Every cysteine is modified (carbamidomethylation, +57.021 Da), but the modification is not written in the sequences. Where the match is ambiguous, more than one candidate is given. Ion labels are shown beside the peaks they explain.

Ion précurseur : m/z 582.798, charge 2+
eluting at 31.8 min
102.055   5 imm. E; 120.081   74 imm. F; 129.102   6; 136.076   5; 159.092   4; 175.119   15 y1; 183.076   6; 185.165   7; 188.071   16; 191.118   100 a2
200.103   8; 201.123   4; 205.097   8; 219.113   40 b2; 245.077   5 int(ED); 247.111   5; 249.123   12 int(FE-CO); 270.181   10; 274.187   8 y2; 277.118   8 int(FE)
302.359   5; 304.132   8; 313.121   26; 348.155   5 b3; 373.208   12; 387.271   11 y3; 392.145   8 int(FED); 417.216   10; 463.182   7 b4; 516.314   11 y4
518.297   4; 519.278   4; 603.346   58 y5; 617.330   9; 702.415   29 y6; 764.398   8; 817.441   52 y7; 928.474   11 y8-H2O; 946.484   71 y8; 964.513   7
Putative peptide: AFEDVSELVR (confidence 0.99)
Mods: none
Chemical formula: C51H81N13O18
Theoretical neutral mass: 1163.5823 Da
Explained intensity: 76%
Cleavages seen: 8 of 9

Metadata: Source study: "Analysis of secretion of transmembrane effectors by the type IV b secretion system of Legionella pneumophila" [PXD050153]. organism=Legionella pneumophila. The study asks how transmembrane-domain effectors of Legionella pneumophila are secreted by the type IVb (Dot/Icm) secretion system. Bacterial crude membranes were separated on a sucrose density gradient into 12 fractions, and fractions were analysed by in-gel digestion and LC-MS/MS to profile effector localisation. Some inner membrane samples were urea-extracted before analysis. Enzyme used for proteolysis: trypsin. For these measurements the instrument was Q Exactive and fragmentation was done by HCD.